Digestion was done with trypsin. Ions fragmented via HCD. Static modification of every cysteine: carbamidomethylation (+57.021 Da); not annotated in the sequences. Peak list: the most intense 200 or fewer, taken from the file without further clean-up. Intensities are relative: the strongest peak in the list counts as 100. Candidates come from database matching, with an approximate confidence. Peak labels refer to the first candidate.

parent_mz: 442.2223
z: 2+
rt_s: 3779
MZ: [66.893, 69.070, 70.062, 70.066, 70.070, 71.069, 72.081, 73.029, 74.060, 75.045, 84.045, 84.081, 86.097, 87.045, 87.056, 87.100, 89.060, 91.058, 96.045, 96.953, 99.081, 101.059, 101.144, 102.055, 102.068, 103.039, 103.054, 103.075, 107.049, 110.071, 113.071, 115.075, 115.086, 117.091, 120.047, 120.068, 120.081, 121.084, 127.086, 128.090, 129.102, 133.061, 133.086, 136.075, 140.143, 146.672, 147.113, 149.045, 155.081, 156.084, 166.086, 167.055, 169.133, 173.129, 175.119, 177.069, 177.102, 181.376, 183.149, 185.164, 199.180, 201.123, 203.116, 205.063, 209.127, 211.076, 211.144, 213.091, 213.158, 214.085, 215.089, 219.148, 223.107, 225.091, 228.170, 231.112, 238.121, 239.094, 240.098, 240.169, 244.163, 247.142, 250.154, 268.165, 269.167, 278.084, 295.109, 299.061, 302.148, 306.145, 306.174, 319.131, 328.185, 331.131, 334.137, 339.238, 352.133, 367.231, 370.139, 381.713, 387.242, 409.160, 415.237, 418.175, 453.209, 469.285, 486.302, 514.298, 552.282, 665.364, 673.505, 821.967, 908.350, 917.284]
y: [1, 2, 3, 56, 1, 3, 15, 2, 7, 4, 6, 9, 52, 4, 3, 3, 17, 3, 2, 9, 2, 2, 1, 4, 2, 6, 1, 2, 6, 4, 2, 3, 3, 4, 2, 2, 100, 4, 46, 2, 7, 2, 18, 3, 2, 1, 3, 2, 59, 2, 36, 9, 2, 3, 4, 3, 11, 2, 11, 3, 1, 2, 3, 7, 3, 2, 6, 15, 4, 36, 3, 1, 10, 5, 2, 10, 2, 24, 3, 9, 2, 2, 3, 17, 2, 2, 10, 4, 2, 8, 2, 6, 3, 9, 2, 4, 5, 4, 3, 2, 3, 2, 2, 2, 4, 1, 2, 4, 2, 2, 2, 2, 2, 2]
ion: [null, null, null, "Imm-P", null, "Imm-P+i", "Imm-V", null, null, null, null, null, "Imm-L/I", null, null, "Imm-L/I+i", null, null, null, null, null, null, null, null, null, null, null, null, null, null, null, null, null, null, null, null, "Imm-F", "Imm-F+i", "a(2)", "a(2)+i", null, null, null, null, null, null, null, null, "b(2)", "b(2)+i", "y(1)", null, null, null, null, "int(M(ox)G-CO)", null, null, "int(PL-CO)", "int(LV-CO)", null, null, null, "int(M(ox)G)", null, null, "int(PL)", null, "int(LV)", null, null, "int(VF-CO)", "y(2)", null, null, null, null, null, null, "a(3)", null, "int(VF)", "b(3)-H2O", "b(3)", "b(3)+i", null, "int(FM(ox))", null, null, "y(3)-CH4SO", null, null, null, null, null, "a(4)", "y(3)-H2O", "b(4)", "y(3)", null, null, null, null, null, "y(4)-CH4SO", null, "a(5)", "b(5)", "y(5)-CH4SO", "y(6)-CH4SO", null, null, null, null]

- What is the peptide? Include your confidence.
  - GPLVFM(ox)GF (confidence 0.99)

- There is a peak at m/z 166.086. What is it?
  The signal at m/z 166.086 corresponds to y(1), namely the last residue (F), charge 1+.